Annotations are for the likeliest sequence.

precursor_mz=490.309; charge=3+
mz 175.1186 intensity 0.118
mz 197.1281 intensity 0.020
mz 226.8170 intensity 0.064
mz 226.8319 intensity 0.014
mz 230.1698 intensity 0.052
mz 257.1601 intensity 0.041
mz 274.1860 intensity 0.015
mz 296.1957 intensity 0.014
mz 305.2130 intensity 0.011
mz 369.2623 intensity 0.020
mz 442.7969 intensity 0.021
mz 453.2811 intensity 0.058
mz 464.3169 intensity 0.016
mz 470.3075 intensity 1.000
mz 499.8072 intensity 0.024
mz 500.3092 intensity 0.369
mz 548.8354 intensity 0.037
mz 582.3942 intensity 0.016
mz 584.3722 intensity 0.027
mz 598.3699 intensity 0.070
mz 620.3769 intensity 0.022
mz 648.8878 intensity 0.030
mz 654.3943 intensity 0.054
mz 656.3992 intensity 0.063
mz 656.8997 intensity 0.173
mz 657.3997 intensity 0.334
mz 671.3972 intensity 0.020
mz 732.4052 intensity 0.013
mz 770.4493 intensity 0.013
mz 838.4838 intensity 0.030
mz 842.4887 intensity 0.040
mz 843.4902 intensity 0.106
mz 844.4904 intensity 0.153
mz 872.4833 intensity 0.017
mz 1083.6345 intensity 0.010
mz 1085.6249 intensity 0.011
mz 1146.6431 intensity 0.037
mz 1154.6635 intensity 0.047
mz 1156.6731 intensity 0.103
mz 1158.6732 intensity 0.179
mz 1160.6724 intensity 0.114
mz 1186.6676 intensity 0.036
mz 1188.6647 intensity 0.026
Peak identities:
175.1186: y1
197.1281: internal PV
257.1601: y2-NH3
274.1860: y2
296.1957: internal PVV
305.2130: whole tag
369.2623: b1++
442.7969: b2++
453.2811: y4-NH3
470.3075: y4
500.3092: b3++
548.8354: b4++
598.3699: b5++
732.4052: y6
Call: (tmtpro)-K(tmtpro)FDPVVR (confidence 0.99)
Modifications: a TMTpro tag on the N-terminus and a TMTpro tag on K1; Elemental formula: C56[13C]14H115N13[15N]4O16; Calculated mass: 1467.9059 Da; Share of listed intensity explained: 50%; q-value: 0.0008

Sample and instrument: The enzyme used for digestion was trypsin. The mass spectrometer was Orbitrap Fusion Lumos.